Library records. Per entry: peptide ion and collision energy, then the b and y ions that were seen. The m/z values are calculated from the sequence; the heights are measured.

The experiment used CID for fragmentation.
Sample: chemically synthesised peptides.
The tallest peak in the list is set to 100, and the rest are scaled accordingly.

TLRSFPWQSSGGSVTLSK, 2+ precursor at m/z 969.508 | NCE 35
347.229  16 y3; 371.240  20 b3; 418.230  3 y9^2; 448.277  42 y4; 458.272  18 b4;
547.345  12 y5; 552.285  4 b9^2; 595.801  5 b10^2; 605.341  90 b5; 624.312  3 b11^2;
634.377  10 y6; 667.341  6 y13^2; 691.398  18 y7; 696.339  14 b13^2; 702.393  14 b6;
740.875  8 y14^2; 745.873  12 b14^2; 748.420  35 y8; 784.391  6 y15^2; 796.397  28 b15^2;
835.452  37 y9; 852.939  20 b16^2; 862.442  54 y16^2; 888.473  61 b7; 896.455  24 b17^2;
918.984  19 y17^2; 922.484  72 y10; 1016.531  100 b8; 1050.543  22 y11; 1103.563  38 b9;
1190.595  41 b10; 1236.622  10 y12; 1247.617  22 b11; 1304.638  21 b12; 1333.675  98 y13;
1391.670  30 b13; 1480.743  11 y14; 1490.739  82 b14; 1567.775  21 y15; 1591.786  41 b15;
1704.870  62 b16; 1723.876  3 y16; 1791.902  15 b17

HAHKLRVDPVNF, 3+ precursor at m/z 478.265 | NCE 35
166.086  9 y1; 209.103  3 b2; 237.632  1 b4^2; 280.129  11 y2; 294.174  1 b5^2;
346.162  1 b3; 372.225  1 b6^2; 379.198  1 y3; 421.759  2 b7^2; 423.727  39 y7^2;
474.257  1 b4; 476.250  1 y4; 479.272  1 b8^2; 480.269  1 y8^2; 527.799  2 b9^2;
544.317  1 y9^2; 577.333  39 b10^2; 587.341  1 b5; 591.277  1 y5; 634.355  100 b11^2;
648.365  1 y11^2; 690.346  1 y6; 743.442  1 b6; 842.511  1 b7; 846.447  1 y7;
957.538  1 b8; 959.531  1 y8; 1054.590  1 b9

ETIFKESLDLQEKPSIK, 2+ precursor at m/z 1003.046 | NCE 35
344.182  3 b3; 347.229  4 y3; 444.282  77 y4; 491.250  6 b4; 529.298  2 y9^2;
532.269  2 b9^2; 572.377  45 y5; 619.345  6 b5; 629.356  5 y11^2; 701.419  26 y6;
717.362  3 b12^2; 748.388  23 b6; 757.925  25 y13^2; 781.409  6 b13^2; 829.478  26 y7;
831.459  46 y14^2; 835.420  12 b7; 873.451  12 b15^2; 888.001  11 y15^2; 929.993  24 b16^2;
938.525  49 y16^2; 942.562  100 y8; 948.504  22 b8; 1057.589  50 y9; 1063.531  54 b9;
1170.673  17 y10; 1176.615  19 b10; 1257.705  74 y11; 1304.673  15 b11; 1386.747  67 y12;
1433.716  35 b12; 1514.842  21 y13; 1561.811  59 b13; 1658.864  2 b14; 1661.911  6 y14;
1745.896  6 b15; 1774.995  1 y15; 1858.980  1 b16

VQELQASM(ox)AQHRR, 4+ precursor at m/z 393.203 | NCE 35
156.765  1 y3^3; 166.114  1 y2^2; 175.119  1 y1; 199.451  6 y4^3; 223.130  1 y5^3;
228.134  8 b2; 272.142  1 y6^3; 301.152  9 y7^3; 324.831  8 y8^3; 331.220  1 y2;
334.191  5 y5^2; 357.177  6 b3; 367.517  3 y9^3; 405.212  2 y10^3; 407.709  13 y6^2;
448.226  6 y11^3; 451.225  28 y7^2; 468.279  1 y3; 470.261  14 b4; 486.743  100 y8^2;
490.913  76 y12^3; 550.773  1 y9^2; 598.320  7 b5; 607.315  1 y10^2; 620.293  1 b11^2;
669.357  2 b6; 756.389  1 b7

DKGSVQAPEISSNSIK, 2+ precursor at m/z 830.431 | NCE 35
244.129  3 b2; 260.197  4 y2; 301.151  4 b3; 347.229  5 y3; 388.183  6 b4;
392.203  1 b8^2; 439.235  2 y8^2; 461.272  5 y4; 487.251  20 b5; 513.267  3 b10^2;
523.280  3 y10^2; 548.304  10 y5; 587.309  4 y11^2; 600.299  14 b12^2; 615.310  19 b6;
635.336  42 y6; 636.843  4 y12^2; 657.320  5 b13^2; 680.359  5 y13^2; 686.347  78 b7;
700.836  12 b14^2; 708.870  9 y14^2; 748.420  32 y7; 757.378  18 b15^2; 772.918  100 y15^2;
783.400  6 b8

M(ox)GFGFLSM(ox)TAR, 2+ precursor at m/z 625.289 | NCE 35
175.119  1 y1; 205.064  7 b2; 246.156  3 y2; 291.139  1 y5^2; 347.204  11 y3;
352.133  27 b3; 409.154  6 b4; 421.215  2 y7^2; 449.726  2 y8^2; 494.239  17 y4;
523.260  16 y9^2; 556.222  19 b5; 581.271  100 y5; 669.307  25 b6; 694.355  48 y6;
756.339  5 b7; 841.424  25 y7; 898.445  79 y8; 903.374  4 b8; 1004.422  1 b9;
1045.514  8 y9; 1075.459  5 b10; 1102.535  4 y10

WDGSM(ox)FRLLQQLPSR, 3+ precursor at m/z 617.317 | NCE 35
175.119  1 y1; 180.106  1 y3^2; 236.648  1 y4^2; 262.151  1 y2; 302.114  5 b2;
359.135  34 b3; 359.204  34 y3; 364.706  4 y6^2; 421.248  2 y7^2; 446.167  1 b4;
472.288  13 y4; 505.232  2 b8^2; 555.841  8 y9^2; 561.774  8 b9^2; 593.202  5 b5;
600.346  32 y5; 625.803  2 b10^2; 629.375  18 y10^2; 689.832  5 b11^2; 702.893  7 y11^2;
728.405  23 y6; 740.271  1 b6; 746.374  21 b12^2; 746.409  21 y12^2; 774.919  100 y13^2;
794.901  4 b13^2; 832.433  45 y14^2; 838.417  2 b14^2; 841.489  3 y7; 896.372  1 b7;
954.573  1 y8; 1009.456  1 b8; 1122.540  1 b9; 1250.599  1 b10; 1257.743  1 y10;
1378.657  1 b11; 1404.778  1 y11; 1491.741  1 b12; 1491.810  1 y12

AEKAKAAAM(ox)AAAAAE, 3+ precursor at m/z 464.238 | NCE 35
148.060  13 y1; 201.087  2 b2; 219.098  7 y2; 264.661  1 b5^2; 290.135  1 y3;
300.179  1 b6^2; 329.182  1 b3; 361.172  1 y4; 371.216  1 b8^2; 400.219  1 b4;
432.209  1 y5; 444.734  1 b9^2; 480.253  1 b10^2; 503.246  1 y6; 515.771  2 b11^2;
528.314  1 b5; 551.290  7 b12^2; 586.808  45 b13^2; 595.814  1 y13^2; 599.351  1 b6;
622.327  100 b14^2; 650.281  1 y7; 670.388  1 b7; 741.425  1 b8; 888.461  1 b9;
959.498  1 b10; 1030.535  1 b11; 1101.572  1 b12

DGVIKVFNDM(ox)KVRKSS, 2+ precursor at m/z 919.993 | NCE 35
272.124  6 b3; 321.177  2 y3; 385.208  7 b4; 437.245  1 b8^2; 477.278  14 y4;
483.755  2 y8^2; 513.303  5 b5; 568.276  1 b10^2; 576.346  9 y5; 612.372  22 b6;
614.311  3 y10^2; 632.324  2 b11^2; 663.845  1 y11^2; 704.441  7 y6; 727.893  17 y12^2;
759.440  16 b7; 759.909  16 b13^2; 784.435  14 y13^2; 823.956  38 b14^2; 833.969  3 y14^2;
851.477  46 y7; 862.480  100 y15^2; 867.472  18 b15^2; 873.483  8 b8; 966.504  8 y8;
988.510  35 b9; 1080.547  14 y9; 1135.545  2 b10; 1227.615  33 y10; 1263.640  9 b11;
1326.683  24 y11; 1362.709  4 b12; 1454.778  9 y12; 1518.810  3 b13; 1567.862  1 y13

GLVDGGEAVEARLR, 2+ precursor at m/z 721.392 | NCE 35
270.181  1 b3; 288.203  1 y2; 385.208  1 b4; 407.748  7 y7^2; 442.230  1 b5;
444.304  1 y3; 472.270  1 y8^2; 499.251  1 b6; 500.780  1 y9^2; 515.341  10 y4;
529.291  100 y10^2; 577.794  1 b12^2; 586.805  3 y11^2; 628.294  3 b7; 634.336  1 b13^2;
636.339  2 y12^2; 644.384  2 y5; 692.881  1 y13^2; 699.331  2 b8; 743.452  1 y6;
798.399  2 b9; 814.489  5 y7; 927.442  2 b10; 943.532  1 y8; 998.479  1 b11;
1000.553  1 y9; 1057.575  1 y10; 1154.580  2 b12; 1172.602  1 y11; 1267.664  3 b13;
1271.670  1 y12